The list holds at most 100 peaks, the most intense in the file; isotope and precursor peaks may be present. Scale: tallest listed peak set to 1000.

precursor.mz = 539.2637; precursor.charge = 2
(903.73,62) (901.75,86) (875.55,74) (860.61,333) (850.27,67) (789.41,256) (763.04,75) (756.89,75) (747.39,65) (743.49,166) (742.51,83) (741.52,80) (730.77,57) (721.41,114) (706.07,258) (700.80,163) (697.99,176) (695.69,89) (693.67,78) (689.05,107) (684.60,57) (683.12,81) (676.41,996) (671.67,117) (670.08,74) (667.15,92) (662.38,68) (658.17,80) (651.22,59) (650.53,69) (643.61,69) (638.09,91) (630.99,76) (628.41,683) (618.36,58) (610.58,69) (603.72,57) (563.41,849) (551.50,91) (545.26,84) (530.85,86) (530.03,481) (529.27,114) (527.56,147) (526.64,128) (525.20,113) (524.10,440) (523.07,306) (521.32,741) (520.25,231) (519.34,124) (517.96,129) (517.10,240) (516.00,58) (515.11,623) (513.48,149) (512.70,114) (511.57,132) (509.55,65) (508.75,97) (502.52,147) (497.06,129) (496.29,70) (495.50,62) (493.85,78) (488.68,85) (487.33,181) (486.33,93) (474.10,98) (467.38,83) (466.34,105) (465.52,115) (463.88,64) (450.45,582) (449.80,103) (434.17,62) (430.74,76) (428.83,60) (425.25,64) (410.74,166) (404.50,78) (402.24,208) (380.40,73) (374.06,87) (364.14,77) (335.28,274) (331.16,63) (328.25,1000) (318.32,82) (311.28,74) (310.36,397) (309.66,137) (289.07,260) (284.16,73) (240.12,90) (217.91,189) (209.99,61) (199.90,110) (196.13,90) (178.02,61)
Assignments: y5 at 676.41, y4 at 563.41, b6 at 628.41, b5 at 515.11, y3 at 450.45, p-H2O 2+ at 530.03, y7 at 860.61, y2 at 335.28, b3 at 289.07, y6 at 789.41, b4 at 402.24, b7 at 743.49, b5 13C at 516.00
Interpretation: GC[Carbamidomethyl]ALLIDC[Carbamidomethyl]R
Certainty: 0.99
Modified residues: carbamidomethylation on C2 and carbamidomethylation on C8; Mass error: +2.0 ppm; Cleavages seen: 6 of 8; Measured neutral mass: 1076.513 Da; Order not shown by the fragments: G1-C2, C8-R9

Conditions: Cells harvested by centrifugation; 100 µg total protein digested per sample; peptides separated into eight fractions, each analysed by LC-MS/MS on LTQ Orbitrap Elite. Sample details: organism: Thraustochytrium sp; strain: ATCC 26185; material: cells; treatment: NaCl 0 g/L. Cleaved with trypsin. Fragmentation technique: CID. The fragment scans are low resolution (about ±0.5 m/z).